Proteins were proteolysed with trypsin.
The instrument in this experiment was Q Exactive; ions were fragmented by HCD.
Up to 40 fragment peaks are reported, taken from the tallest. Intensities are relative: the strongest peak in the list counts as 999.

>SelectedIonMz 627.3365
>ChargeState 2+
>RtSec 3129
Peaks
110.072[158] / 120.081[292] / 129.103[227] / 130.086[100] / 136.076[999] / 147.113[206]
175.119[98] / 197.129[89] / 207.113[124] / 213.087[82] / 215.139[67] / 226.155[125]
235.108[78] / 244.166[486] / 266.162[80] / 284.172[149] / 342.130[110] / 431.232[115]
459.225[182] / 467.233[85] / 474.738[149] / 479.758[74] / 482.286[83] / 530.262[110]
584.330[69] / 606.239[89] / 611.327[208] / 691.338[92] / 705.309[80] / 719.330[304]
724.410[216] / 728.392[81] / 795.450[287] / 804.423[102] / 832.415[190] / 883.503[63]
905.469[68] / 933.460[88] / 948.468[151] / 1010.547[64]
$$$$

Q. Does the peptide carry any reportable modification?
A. Yes, cyclisation to pyroglutamate on the N-terminus.

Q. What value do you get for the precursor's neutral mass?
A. 1252.658 Da, i.e. (m/z − 1.00728) × 2.

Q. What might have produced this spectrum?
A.
  [Gln->pyro-Glu]-QLAYAINNVHK (confidence 99%)

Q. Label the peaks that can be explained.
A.
110.072: imm H
129.103: y1-H2O
130.086: y1-NH3
136.076: imm Y
147.113: y1
197.129: a2
207.113: b2-H2O
235.108: internal AY
266.162: y2-H2O
284.172: y2
431.232: a4
459.225: b4
479.758: y8++
530.262: b5
611.327: y5
724.410: y6
795.450: y7

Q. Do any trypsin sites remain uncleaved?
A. No missed cleavages.